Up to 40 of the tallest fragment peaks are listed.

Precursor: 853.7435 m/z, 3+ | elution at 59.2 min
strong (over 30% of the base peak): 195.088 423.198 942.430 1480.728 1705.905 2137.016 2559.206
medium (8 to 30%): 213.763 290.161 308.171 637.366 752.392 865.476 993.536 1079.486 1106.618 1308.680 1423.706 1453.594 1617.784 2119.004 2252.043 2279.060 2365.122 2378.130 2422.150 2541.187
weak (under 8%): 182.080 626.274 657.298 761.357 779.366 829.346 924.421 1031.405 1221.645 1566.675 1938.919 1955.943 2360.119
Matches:
* HGIDPTGTYHGDSDLQLDRISVY [0.99]
PTMs: none
Formula: C111H167N31O39
Calculated monoisotopic mass: 2558.2037 Da
Bonds covered: 18 of 22
Protein: Tubulin beta chain (TUBB, P07437)
Organism: Homo sapiens
Measured neutral mass: 2558.209 Da
Interpreted peaks: y1 182.080; b2 195.088; b3-18 290.161; b3 308.171; b4 423.198; b12^2 626.274; y5 637.366; int. PTGTYH 657.298; y6 752.392; b8-18 761.357; b8 779.366; y7 865.476; b9-18 924.421; b9 942.430; y8 993.536; b10 1079.486; y9 1106.618; y10 1221.645; y11 1308.680; y12 1423.706; b14 1453.594; y13 1480.728; b15 1566.675; y14 1617.784; y17 1938.919; y19-18 2119.004; y19 2137.016; y20 2252.043; b21 2279.060; b22-18 2360.119; y21 2365.122; b22 2378.130; y22 2422.150; precursor 2559.206

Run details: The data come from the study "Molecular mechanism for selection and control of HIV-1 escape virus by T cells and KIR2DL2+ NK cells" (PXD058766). Species listed for the study: Homo sapiens and Human immunodeficiency virus 1. The study examines how HLA-C*12:02-restricted CD8+ T cells select an HIV-1 Pol escape mutant (PolV472A) and how KIR2DL2+ NK cells recognise cells infected with it. HLA class I immunopeptidomes were profiled from CD4.221-C*12:02 cells infected with wild-type NL4-3 or the PolV472A mutant virus, each sample split into odd and even HPLC fraction pools. Sample conditions: strain: CD4.221-C*12:02; material: B lymphoblastoid cells; treatment: HIV-1 NL4-3 PolV472A infection; genotype: virus Pol V472A mutant; time: 3 days post infection; extract: HLA class I peptides (W6/32 immunoprecipitation); fraction: odd fraction pool. Digestion: none; peptides measured without protease treatment. The instrument was Q Exactive HF.